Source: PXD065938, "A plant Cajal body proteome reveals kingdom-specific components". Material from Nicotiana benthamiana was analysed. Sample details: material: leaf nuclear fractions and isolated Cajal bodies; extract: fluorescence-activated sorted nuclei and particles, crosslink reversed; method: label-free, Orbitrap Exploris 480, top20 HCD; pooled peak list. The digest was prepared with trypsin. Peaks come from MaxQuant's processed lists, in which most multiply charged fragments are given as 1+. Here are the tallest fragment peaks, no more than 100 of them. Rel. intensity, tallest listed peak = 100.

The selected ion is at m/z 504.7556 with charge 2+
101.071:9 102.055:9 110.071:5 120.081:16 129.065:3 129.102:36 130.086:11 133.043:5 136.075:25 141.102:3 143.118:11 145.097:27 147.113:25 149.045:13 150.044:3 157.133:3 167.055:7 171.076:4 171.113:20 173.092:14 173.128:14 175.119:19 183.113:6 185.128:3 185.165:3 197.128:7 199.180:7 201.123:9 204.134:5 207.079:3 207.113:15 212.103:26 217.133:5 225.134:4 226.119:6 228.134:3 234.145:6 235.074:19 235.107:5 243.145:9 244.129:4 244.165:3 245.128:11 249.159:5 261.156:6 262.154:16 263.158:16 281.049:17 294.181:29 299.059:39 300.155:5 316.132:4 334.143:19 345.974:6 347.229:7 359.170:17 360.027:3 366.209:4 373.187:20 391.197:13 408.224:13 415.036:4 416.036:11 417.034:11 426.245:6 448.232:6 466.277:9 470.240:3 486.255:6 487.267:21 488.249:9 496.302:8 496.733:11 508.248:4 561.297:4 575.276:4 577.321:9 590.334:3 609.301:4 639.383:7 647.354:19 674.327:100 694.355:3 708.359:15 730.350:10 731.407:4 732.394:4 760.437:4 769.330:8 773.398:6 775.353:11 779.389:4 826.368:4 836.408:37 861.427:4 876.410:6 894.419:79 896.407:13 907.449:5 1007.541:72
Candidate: TAGENIEFK
Estimated confidence: good, 85%
Next best: IGEMTESIK via the M+1 peak (speculative, 5%)
Modifications: none | Chemical formula: C44H69N11O16 | Calculated mass: 1007.4924 Da | Bonds covered: 5 of 8 | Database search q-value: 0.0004 | Protein: Signal recognition particle 14 kDa protein (LOC104248276, A0A1U7YI54) | Residues: 46-54 | Residues whose order the peaks leave open: E4-E7
Identified fragments, assuming the first: y7 (836.408), y1-H2O (129.102), y2 (294.181), a2 (145.097), b3-H2O (212.103), y1 (147.113), imm. F (120.081), b2 (173.092), y1-NH3 (130.086), imm. E (102.055), y8 (907.449), y6 (779.389)